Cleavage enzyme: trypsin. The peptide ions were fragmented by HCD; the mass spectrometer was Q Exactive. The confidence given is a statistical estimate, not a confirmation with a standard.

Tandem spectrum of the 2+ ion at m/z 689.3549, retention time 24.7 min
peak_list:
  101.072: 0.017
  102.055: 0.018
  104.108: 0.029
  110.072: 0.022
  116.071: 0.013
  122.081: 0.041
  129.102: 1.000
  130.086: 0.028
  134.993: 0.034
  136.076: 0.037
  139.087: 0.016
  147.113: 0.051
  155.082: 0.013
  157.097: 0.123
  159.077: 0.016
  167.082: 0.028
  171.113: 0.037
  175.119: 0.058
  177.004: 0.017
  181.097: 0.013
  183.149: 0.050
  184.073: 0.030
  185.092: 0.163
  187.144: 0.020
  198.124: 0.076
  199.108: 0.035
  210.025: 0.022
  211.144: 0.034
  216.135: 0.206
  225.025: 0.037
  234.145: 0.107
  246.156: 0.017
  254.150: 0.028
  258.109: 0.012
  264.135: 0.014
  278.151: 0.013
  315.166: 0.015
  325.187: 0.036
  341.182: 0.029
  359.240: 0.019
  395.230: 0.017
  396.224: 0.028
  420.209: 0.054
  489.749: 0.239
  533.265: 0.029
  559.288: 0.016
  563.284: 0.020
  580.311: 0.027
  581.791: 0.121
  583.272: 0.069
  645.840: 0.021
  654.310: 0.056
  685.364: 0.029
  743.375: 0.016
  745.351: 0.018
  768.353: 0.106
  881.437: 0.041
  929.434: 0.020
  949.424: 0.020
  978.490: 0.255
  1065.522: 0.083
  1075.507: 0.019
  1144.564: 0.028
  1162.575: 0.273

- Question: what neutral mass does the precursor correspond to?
  Neutral mass: 1376.695 Da; formula: (m/z − 1.00728) × 2.

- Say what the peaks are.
  y_1-18 129.102, y_11 1162.575, y_9 978.490, y_9(2+) 489.749, b_2 216.135, int PS 185.092, int PS-28 157.097, y_11(2+) 581.791, y_2 234.145, y_7 768.353, y_10 1065.522, b_2-18 198.124, y_5 583.272, y_6 654.310, y_4 420.209, y_1 147.113, int PL-28 183.149, y_8 881.437, Imm-Y 136.076, int PLN 325.187, b_2-17 199.108, int PL 211.144, y_10(2+) 533.265, b_11 1144.564, int PS-18 167.082, y_1-17 130.086, int PLNA 396.224, int PSPLNA 580.311, y_12(2+) 645.840, Imm-E 102.055, int PSPL 395.230, int PLNAY 559.288

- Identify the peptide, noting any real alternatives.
  SKPSPLNAYGESK (prob. 99%)

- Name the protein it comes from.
  Methionine adenosyltransferase 2 subunit beta (A0A1I8FXB9), residues 129 to 141 (not unique: other genes encoding it, 2).